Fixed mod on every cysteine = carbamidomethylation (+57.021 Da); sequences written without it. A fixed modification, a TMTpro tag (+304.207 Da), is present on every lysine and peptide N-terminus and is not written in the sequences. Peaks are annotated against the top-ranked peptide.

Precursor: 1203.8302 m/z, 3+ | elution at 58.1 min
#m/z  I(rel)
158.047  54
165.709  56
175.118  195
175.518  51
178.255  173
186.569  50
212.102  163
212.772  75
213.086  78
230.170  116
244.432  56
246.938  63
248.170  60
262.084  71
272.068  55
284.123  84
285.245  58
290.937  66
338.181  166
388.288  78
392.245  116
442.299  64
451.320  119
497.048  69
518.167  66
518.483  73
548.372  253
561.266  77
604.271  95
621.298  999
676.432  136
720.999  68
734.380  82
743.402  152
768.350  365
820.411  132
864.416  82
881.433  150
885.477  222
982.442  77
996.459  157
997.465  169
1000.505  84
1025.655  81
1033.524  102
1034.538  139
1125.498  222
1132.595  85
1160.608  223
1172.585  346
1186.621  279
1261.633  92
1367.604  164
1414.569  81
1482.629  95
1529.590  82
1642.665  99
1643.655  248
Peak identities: nothing assigned
Putative peptide: not identified
Neutral mass: 3608.469 Da

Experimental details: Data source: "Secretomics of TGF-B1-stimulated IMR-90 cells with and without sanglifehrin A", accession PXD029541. Sample species: Homo sapiens. Peptides were produced with trypsin as the protease.